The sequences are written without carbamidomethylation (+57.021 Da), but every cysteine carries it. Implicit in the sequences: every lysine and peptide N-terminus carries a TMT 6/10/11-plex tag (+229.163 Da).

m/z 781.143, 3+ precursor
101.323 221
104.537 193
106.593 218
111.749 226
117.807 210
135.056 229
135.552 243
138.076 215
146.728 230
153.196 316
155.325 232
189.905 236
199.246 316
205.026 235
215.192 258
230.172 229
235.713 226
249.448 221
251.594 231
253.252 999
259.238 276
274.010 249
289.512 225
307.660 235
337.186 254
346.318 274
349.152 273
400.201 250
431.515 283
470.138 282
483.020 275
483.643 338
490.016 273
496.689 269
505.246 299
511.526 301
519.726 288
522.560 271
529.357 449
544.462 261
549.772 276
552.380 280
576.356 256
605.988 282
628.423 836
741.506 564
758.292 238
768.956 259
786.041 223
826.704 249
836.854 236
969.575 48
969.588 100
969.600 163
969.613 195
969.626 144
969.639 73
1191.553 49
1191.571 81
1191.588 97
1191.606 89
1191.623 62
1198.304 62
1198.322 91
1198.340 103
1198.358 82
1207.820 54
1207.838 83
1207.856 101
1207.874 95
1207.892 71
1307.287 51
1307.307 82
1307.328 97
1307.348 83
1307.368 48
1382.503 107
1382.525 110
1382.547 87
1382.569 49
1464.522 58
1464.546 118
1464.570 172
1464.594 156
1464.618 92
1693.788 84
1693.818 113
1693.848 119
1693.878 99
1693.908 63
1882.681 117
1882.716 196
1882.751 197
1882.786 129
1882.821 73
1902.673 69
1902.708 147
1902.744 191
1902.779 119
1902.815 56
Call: VSLVILDAVNNIITAAEK
Probability: 90%
Modifications: only the fixed ones
Chemical formula: C100[13C]8H187N23[15N]2O31
Theoretical neutral mass: 2340.4034 Da
Intensity explained: 13%
Bonds covered: 5 of 17
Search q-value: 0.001
Organism: Mytilus galloprovincialis
Order not shown by the fragments: V1-L3, L6-D7, A8-A15, A16-K18
Fragment ions:
mz,ion
230.17,tag ion
529.36,b3
576.36,y3
628.42,b4
741.51,b5
969.61,b7

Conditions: Species sampled: Mytilus galloprovincialis. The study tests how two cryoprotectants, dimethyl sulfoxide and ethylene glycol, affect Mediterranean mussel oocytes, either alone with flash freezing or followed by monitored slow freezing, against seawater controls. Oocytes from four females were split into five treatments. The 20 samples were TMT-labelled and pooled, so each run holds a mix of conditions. Sample conditions: material: oocytes; multiplexed conditions: seawater control, DMSO 1.5 M, ethylene glycol 1.5 M, each cryoprotectant with flash freezing or monitored slow freezing; fraction: 8. Cleavage enzyme: trypsin. The experiment used LTQ Orbitrap Elite as its mass spectrometer.